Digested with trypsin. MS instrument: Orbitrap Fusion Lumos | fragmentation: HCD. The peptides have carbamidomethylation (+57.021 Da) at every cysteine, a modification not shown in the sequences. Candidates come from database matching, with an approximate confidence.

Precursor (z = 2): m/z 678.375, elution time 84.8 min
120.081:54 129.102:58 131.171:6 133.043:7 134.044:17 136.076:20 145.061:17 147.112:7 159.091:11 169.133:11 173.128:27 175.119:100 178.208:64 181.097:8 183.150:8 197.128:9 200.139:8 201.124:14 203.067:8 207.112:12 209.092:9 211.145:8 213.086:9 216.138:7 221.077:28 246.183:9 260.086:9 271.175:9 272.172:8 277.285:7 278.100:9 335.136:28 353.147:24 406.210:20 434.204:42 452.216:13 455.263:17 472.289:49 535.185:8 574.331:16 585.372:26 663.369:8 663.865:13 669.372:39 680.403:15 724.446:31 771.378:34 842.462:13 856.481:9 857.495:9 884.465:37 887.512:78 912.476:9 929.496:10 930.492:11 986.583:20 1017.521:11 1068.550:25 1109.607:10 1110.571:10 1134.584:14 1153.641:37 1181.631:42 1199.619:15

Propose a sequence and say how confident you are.
1) (pyro)-QPGSVYRLPSLR [confident]

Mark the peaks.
{"175.119": "y1", "472.289": "y4", "585.372": "y5", "574.331": "y10^2", "209.092": "b2", "353.147": "b4", "452.216": "b5", "771.378": "b7", "884.465": "b8", "1068.550": "b10", "1181.631": "b11", "271.175": "y2-17", "455.263": "y4-17", "724.446": "y6-17", "887.512": "y7-17", "986.583": "y8-17", "335.136": "b4-18", "434.204": "b5-18", "181.097": "a2", "1153.641": "a11", "669.372": "p-18^2", "145.061": "internal GS", "173.128": "internal SL-28", "183.150": "internal LP-28", "201.124": "internal SL", "211.145": "internal LP", "136.076": "immonium Y"}

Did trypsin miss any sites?
1 (after R7).